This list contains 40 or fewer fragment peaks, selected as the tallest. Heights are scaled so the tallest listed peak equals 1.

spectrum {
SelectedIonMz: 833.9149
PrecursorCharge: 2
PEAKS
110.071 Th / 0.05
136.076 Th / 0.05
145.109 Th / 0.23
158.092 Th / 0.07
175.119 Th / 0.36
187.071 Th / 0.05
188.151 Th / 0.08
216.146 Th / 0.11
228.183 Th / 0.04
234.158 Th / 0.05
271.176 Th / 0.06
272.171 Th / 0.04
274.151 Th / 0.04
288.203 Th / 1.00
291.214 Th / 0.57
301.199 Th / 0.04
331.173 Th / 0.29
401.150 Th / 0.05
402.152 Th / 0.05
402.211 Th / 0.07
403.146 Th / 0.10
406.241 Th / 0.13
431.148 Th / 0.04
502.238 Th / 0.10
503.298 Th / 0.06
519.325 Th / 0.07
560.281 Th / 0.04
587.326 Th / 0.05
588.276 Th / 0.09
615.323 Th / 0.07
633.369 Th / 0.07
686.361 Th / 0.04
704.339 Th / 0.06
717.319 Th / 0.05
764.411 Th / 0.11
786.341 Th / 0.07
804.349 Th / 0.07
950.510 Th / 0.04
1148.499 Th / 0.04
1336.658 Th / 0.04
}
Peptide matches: {"(itraq4)-AN(deam)AGEESVMNLDK(itraq4)": 0.99}
Chemical formula: C63[13C]6H115N17[15N]2O26S
Calculated monoisotopic mass: 1665.8123 Da
Share of listed intensity explained: 50%
Backbone bonds with an ion: 11 of 12
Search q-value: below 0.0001
From protein: Succinate dehydrogenase [ubiquinone] flavoprotein subunit, mitochondrial (Sdha, Q8K2B3)
Protein positions: 486-498
Organism: Mus musculus
Precursor neutral mass: 1665.815 Da
Stretches of unproven order: G4-E5
Labelled peaks: 291.214 [y1], 331.173 [b2], 145.109 [cleaved tag], 406.241 [y2], 216.146 [b1], 764.411 [y5], 403.146 [int(GEES)], 588.276 [b5], 188.151 [a1], 804.349 [b7], 633.369 [y4], 402.211 [b3], 786.341 [b7-H2O], 519.325 [y3], 717.319 [b6], 187.071 [int(N(deam)A)], 560.281 [a5], 1336.658 [y11], 950.510 [y7], 1148.499 [b10]

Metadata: Sampled organism(s): Mus musculus. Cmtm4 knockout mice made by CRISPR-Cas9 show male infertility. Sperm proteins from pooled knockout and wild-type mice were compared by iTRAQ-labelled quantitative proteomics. Experimental condition: material: sperm; itraq mix: Cmtm4 knockout and wild type. The proteins were cleaved with trypsin. Measurements were performed with Q Exactive as the instrument.